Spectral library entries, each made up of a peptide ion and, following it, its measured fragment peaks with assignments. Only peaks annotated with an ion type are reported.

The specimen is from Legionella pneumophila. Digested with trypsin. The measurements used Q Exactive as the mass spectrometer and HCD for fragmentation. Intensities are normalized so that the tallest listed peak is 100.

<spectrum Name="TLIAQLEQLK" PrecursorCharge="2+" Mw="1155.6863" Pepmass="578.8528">
<mz>101.0716 129.1026 130.0866 147.1130 157.1339 185.1288 187.1445 197.1289 215.1394 242.1502 260.1972 313.1874 328.2234 371.1929 388.2559 517.2989 630.3833 740.4323 741.4141 758.4423 829.4795 942.5640</mz>
<RelativeIntensity>12 5 4 5 6 8 100 5 75 7 5 6 10 6 7 11 14 4 6 16 54 38</RelativeIntensity>
<annotation>"imm. Q" "y1-18" "y1-17" "y1" "IA-28 internal" "IA internal" "a2" "b2-18" "b2" "QL internal" "y2" "IAQ internal" "b3" "QLE internal" "y3" "y4" "y5" "y6-18" "y6-17" "y6" "y7" "y8"</annotation>
</spectrum>
ID confidence: 99%

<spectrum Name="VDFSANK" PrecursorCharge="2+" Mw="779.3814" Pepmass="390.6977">
<mz>120.0810 129.1023 130.0863 131.0815 147.1127 159.0764 187.1077 207.1129 215.1026 217.0971 235.1076 243.1447 244.1291 261.1555 263.1024 273.1190 315.1658 332.1237 332.1927 350.1344 402.1980 419.2244 420.1872 421.1719 548.2823 566.2930 663.3097 664.2941 681.3203</mz>
<RelativeIntensity>63 64 10 4 20 7 63 6 50 6 19 6 15 43 10 4 5 10 25 7 4 48 6 5 6 100 8 5 90</RelativeIntensity>
<annotation>"imm. F" "y1-18" "y1-17" "SA-28 internal" "y1" "SA internal" "a2" "FS-28 internal" "b2" "FS-18 internal" "FS internal" "y2-18" "y2-17" "y2" "DF internal" "SAN internal" "y3-17" "DFS-18 internal" "y3" "DFS internal" "y4-17" "y4" "FSAN internal" "DFSA internal" "y5-18" "y5" "y6-18" "y6-17" "y6"</annotation>
</spectrum>
ID confidence: 99%